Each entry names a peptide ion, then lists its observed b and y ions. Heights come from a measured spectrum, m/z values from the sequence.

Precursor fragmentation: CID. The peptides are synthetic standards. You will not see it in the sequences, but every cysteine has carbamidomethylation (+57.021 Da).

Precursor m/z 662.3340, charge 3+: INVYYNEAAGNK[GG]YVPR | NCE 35
228.1343 [290] [b2],
272.1717 [240] [y2],
327.2027 [200] [b3],
371.2401 [90] [y3],
388.7243 [20] [y5++],
445.7458 [190] [y6++],
474.2565 [110] [y7++],
490.2660 [60] [b4],
509.7751 [70] [y8++],
534.3035 [130] [y4],
545.2936 [80] [y9++],
609.8149 [50] [y10++],
653.3293 [150] [b5],
726.3493 [30] [b12++],
748.3680 [1000] [y12++],
767.3723 [20] [b6],
776.4413 [40] [y5],
807.8810 [10] [b13++],
829.8997 [630] [y13++],
857.4152 [30] [b14++],
879.4339 [520] [y14++],
890.4843 [20] [y6],
896.4149 [20] [b7],
936.4554 [330] [y15++],
947.5057 [60] [y7],
967.4520 [30] [b8],
1018.5428 [40] [y8],
1038.4891 [20] [b9],
1089.5800 [10] [y9]

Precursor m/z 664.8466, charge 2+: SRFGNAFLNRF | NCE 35
244.1404 [62] [b2],
322.1874 [31] [y2],
384.2136 [94] [y6++],
436.2303 [125] [y3],
447.2350 [31] [b8++],
549.3143 [156] [y4],
562.2732 [94] [b5],
582.3071 [1000] [b10++],
621.3306 [94] [y10++],
633.3104 [188] [b6],
696.3828 [188] [y5],
767.4199 [125] [y6],
780.3787 [250] [b7],
881.4628 [62] [y7],
893.4628 [219] [b8],
938.4843 [250] [y8],
1007.5057 [125] [b9],
1085.5527 [312] [y9]

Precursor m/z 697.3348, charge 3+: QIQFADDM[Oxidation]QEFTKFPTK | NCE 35
242.1499 [30] [b2],
345.2133 [70] [y3],
370.2085 [20] [b3],
434.7500 [20] [y7++],
492.2816 [90] [y4],
499.2713 [50] [y8++],
563.3006 [20] [y9++],
588.3140 [10] [b5],
620.3766 [20] [y5],
636.8183 [180] [y10++],
694.3317 [20] [y11++],
721.4243 [50] [y6],
751.8452 [660] [y12++],
787.3638 [860] [y13++],
799.8614 [60] [b13++],
860.8980 [1000] [y14++],
868.4927 [60] [y7],
924.9273 [570] [y15++],
972.4459 [30] [b16++],
981.4693 [10] [y16++],
997.5353 [20] [y8]

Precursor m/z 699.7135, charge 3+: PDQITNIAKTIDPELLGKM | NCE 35
213.0870 [40] [b2],
278.1533 [30] [y2],
335.1747 [90] [y3],
341.1456 [180] [b3],
394.2227 [70] [y7++],
448.2588 [60] [y4],
451.7362 [30] [y8++],
454.2296 [110] [b4],
491.2718 [10] [b9++],
541.7957 [170] [b10++],
555.2773 [50] [b5],
558.8021 [20] [y10++],
561.3429 [80] [y5],
598.3377 [80] [b11++],
622.8496 [120] [y11++],
655.8512 [580] [b12++],
658.3682 [110] [y12++],
669.3203 [100] [b6],
690.3855 [10] [y6],
714.9102 [20] [y13++],
768.8989 [60] [b14++],
771.9316 [110] [y14++],
782.4043 [150] [b7],
787.4382 [1000] [y7],
822.4554 [550] [y15++],
825.4409 [220] [b15++],
853.4414 [120] [b8],
878.9975 [360] [y16++],
881.9829 [260] [b16++],
902.4652 [530] [y8],
910.4937 [190] [b17++],
943.0268 [580] [y17++],
974.5411 [160] [b18++],
981.5364 [110] [b9],
1000.5403 [360] [y18++],
1015.5493 [100] [y9],
1082.5841 [50] [b10],
1116.5969 [160] [y10],
1195.6681 [40] [b11],
1244.6919 [30] [y11],
1310.6951 [80] [b12],
1315.7290 [20] [y12]

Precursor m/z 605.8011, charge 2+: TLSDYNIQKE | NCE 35
215.1390 [170] [b2],
276.1554 [190] [y2],
302.1711 [30] [b3],
404.2140 [120] [y3],
417.1980 [50] [b4],
455.2193 [20] [y7++],
498.7353 [110] [y8++],
517.2980 [100] [y4],
532.2745 [90] [b9++],
555.2773 [60] [y9++],
580.2613 [50] [b5],
631.3409 [90] [y5],
694.3043 [50] [b6],
794.4043 [100] [y6],
807.3883 [140] [b7],
909.4312 [100] [y7],
935.4469 [250] [b8],
996.4633 [1000] [y8],
1063.5419 [80] [b9]

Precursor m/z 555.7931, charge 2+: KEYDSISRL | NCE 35
258.1448 [71] [b2],
288.2030 [47] [y2],
375.2350 [153] [y3],
421.2082 [94] [b3],
427.2243 [12] [y7++],
488.3191 [106] [y4],
490.2458 [294] [b8++],
491.7456 [59] [y8++],
536.2351 [447] [b4],
575.3511 [800] [y5],
623.2672 [24] [b5],
690.3781 [294] [y6],
736.3512 [47] [b6],
823.3832 [12] [b7],
853.4414 [1000] [y7],
982.4840 [917] [y8]

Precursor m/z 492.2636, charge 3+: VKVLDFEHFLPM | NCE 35
247.1111 [150] [y2],
558.2979 [10] [b9++],
614.8398 [1000] [b10++],
663.3663 [110] [b11++]

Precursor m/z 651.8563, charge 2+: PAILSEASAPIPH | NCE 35
253.1295 [390] [y2],
282.1812 [250] [b3],
311.1714 [40] [y6++],
346.6899 [20] [y7++],
366.2136 [40] [y3],
395.2653 [250] [b4],
411.2112 [50] [y8++],
454.7273 [80] [y9++],
463.2664 [560] [y4],
482.2973 [180] [b5],
511.2693 [100] [y10++],
534.3035 [510] [y5],
567.8113 [240] [y11++],
603.3299 [100] [y12++],
611.3399 [370] [b6],
621.3355 [1000] [y6],
682.3770 [280] [b7],
692.3726 [490] [y7],
769.4091 [340] [b8],
821.4152 [440] [y8],
840.4462 [410] [b9],
908.4472 [910] [y9],
937.4989 [60] [b10],
1021.5313 [380] [y10],
1050.5830 [230] [b11],
1134.6154 [180] [y11],
1147.6357 [20] [b12],
1205.6525 [50] [y12]